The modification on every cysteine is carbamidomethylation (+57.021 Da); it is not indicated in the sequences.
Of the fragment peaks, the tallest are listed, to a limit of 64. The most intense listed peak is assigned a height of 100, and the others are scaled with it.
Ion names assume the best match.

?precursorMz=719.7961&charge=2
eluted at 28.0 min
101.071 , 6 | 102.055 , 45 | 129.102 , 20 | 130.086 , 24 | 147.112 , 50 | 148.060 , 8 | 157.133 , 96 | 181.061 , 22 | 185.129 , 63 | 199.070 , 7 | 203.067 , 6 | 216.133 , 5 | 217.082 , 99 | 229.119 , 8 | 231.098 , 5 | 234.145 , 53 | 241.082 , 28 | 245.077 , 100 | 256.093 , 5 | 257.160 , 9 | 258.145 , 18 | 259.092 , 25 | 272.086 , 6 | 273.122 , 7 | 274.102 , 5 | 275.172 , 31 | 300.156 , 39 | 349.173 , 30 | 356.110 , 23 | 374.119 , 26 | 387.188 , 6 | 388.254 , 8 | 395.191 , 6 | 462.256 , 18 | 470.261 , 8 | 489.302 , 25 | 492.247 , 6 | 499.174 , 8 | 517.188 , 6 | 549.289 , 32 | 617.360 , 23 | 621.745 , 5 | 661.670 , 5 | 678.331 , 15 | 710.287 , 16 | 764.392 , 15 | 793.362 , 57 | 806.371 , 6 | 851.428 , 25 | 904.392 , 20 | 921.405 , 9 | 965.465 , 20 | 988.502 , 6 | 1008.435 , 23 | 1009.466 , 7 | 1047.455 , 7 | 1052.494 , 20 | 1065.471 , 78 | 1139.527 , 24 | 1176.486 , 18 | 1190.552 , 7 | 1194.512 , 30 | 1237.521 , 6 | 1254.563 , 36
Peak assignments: y1+ +K (147.112); y2+ +S (234.145); y3+ +D (349.173); y4+ +L (462.256); y5+ +S (549.289); y6+ +E (678.331); y7+ +D (793.362); y10+ +GSQ (1065.471); y11+ +E (1194.512); b2+ +DE (245.077); b3+ +E (374.119); y1-H2O+ (129.102); y1-NH3+ (130.086); y2-H2O+ (216.133); y8-NH3+ (904.392); y10-H2O+ (1047.455); b3-H2O+ (356.110); a2+ (217.082); internal-DS (203.067); internal-LD (229.119); internal-EE-CO (231.098); internal-EE-H2O (241.082); internal-EGS-H2O (256.093); internal-EE (259.092); internal-GSQ (273.122); internal-EGS (274.102); Q immonium (101.071); E immonium (102.055)
Top candidate: DEEGSQDESLDSK, 0.99
Molecular formula: C55H87N15O30 | Calculated monoisotopic mass: 1437.5743 Da | Error: +2.3 ppm | Bond coverage: 9 of 12 | Protein match: Protein sel-1 homolog 1 (SEL1L, Q9UBV2) | Protein's organism: Homo sapiens | Neutral mass: 1437.578 Da | Order taken from the database: D1-E2, G4-Q6
Further peaks fit a co-eluting peptide: ALDSSNSM[Oxidation]QTIQK/2 at m/z 719.85, with b2+ (185.129); y2+ (275.172); b3+ (300.156); b4+ (387.188); y3+ (388.254); y4+ (489.302); y5+ (617.360); y7+ (851.428); y11+ (1254.563)

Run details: The sample analysed here came from Homo sapiens. Experimental condition: strain: MCF7; material: cell line. The data were collected using HCD fragmentation.